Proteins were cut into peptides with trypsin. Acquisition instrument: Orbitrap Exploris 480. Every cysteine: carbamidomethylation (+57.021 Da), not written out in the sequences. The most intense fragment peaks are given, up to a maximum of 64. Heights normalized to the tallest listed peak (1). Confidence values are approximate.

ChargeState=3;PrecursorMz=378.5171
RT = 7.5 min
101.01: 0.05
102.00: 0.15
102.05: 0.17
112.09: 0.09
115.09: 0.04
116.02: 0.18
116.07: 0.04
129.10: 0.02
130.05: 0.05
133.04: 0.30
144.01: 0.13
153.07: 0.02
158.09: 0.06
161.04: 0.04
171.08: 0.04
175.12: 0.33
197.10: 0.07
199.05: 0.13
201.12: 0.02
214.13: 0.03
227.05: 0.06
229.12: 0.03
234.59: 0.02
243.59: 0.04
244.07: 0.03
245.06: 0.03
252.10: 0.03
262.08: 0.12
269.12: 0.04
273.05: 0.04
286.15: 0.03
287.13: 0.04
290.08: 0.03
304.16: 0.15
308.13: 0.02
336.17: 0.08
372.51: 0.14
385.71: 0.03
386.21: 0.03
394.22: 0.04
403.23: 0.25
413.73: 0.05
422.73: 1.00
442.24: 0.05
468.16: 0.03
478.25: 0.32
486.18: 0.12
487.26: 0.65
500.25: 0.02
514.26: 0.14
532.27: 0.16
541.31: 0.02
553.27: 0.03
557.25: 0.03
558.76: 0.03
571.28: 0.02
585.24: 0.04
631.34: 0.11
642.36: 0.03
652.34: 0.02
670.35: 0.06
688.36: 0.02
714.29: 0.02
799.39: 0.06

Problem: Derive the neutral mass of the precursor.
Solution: M = (m/z − 1.00728) × 3 = 1132.529 Da.

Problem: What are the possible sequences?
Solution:
1) CEGRVEVER 99%

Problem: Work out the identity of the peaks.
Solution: 102.05 imm E; 112.09 imm R-NH3; 133.04 a1; 158.09 y1-NH3; 175.12 y1; 201.12 internal VE-CO; 214.13 internal GR; 229.12 internal VE; 243.59 b4-NH3++; 252.10 b4++; 262.08 a2; 286.15 y2-H2O; 287.13 y2-NH3; 290.08 b2; 304.16 y2; 372.51 precursor-H2O+++; 385.71 y6-NH3++; 394.22 y6++; 403.23 y3; 413.73 y7-H2O++; 422.73 y7++; 442.24 internal EGRV; 478.25 y8-H2O++; 486.18 b4-NH3; 487.26 y8++; 514.26 y4-H2O; 532.27 y4; 585.24 b5-NH3; 631.34 y5; 714.29 b6-NH3

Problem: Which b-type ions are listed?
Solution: b2 and b4.

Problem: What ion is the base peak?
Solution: m/z 422.73, ion y7++, the last 7 residues (GRVEVER), charge 2+.

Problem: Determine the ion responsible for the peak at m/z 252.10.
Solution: The peak at m/z 252.10 comes from b4++, that is, the first 4 residues (CEGR), charge 2+.

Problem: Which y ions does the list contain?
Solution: y1, y2, y3, y4, y5, y6, y7 and y8.